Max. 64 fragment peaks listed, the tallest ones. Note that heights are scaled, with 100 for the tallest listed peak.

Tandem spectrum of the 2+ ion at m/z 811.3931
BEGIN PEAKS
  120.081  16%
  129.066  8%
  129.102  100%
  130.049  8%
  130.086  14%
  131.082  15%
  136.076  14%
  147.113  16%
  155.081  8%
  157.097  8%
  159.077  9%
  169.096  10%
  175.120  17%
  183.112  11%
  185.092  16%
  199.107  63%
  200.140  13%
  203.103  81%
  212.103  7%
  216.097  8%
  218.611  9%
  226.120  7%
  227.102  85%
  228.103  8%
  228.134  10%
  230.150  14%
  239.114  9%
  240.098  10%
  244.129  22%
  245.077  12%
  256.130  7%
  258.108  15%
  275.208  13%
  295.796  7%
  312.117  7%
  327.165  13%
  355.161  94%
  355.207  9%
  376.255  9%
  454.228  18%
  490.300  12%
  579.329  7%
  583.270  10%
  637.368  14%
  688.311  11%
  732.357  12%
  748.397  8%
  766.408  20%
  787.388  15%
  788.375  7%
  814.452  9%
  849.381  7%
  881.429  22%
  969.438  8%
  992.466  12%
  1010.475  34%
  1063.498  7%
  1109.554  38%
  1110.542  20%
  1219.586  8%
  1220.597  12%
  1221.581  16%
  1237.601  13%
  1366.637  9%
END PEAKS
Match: SAPEQVEDEFNTKK
Confidence: 90%
Elemental formula: C69H108N18O27
Theoretical neutral mass: 1620.7631 Da
Observed mass: 1620.772 Da
Ions assigned: {"129.102": "y1-H2O", "355.161": "int(PEQ)", "1109.554": "y9", "1010.475": "y8", "881.429": "y7", "766.408": "y6", "454.228": "int(PEQV)", "120.081": "immonium F", "147.113": "y1", "131.082": "a2", "130.086": "y1-NH3", "637.368": "y5", "275.208": "y2", "1237.601": "y10", "1220.597": "y10-NH3", "992.466": "y8-H2O", "490.300": "y4", "732.357": "y12 2+", "228.134": "a3", "583.270": "int(PEQVE)", "159.077": "b2", "376.255": "y3", "1366.637": "y11", "1219.586": "y10-H2O", "748.397": "y6-H2O", "256.130": "b3"}

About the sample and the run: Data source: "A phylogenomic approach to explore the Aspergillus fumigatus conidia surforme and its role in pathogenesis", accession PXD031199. Cleaved with trypsin. Tandem mass spectra were obtained on Q Exactive HF.